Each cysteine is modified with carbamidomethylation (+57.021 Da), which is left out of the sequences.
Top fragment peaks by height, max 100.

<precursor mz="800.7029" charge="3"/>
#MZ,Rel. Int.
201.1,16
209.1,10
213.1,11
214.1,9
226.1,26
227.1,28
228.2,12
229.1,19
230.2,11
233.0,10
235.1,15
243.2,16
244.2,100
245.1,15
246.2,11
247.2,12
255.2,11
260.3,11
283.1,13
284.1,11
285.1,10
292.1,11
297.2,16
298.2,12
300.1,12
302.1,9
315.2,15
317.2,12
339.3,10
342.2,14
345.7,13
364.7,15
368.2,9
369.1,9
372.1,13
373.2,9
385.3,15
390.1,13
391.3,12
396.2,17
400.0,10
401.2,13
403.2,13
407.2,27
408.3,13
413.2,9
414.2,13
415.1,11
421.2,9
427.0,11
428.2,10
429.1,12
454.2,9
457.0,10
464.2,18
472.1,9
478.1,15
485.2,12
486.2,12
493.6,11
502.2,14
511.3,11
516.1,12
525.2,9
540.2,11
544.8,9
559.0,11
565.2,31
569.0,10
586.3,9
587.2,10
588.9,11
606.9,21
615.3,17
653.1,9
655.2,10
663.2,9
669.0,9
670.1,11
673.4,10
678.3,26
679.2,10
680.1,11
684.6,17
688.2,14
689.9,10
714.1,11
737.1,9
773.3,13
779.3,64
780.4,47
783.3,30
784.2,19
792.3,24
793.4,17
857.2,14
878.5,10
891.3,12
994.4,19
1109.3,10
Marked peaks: y4 at 464.2, y5 +T at 565.2, y6 +L at 678.3, y7 +T at 779.3, y8 +V at 878.5, b2 +DQ at 244.2, b3 +Y at 407.2, b4 +A at 478.1, b7 +EGQ at 792.3, b8 +V at 891.3, b2-H2O at 226.1, y6 isotope at 679.2
Proposed peptides: {"DQYAEGQVEGTDDNVTLTSMVK": "very strong"}
Chemical formula: C99H158N26O41S
Calculated mass: 2399.0798 Da
Error: +2.9 ppm
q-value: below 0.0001
Source protein: ABC transporter guanosine-binding protein NupN (nupN, O05252)
Location: 262-283
Observed mass: 2399.087 Da
Residues whose order the peaks leave open: D1-Q2, E5-Q7, E9-N14, S19-K22

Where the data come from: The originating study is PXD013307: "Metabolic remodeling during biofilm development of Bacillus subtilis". Biological source: Bacillus subtilis subsp. subtilis NCIB 3610 = ATCC 6051 = DSM 10. Recorded for this sample: strain: NCIB 3610; material: pellicle biofilm cells; time: 32 h. The protease used was trypsin. Precursors were fragmented using HCD. The fragment scans are low resolution (about ±0.5 m/z).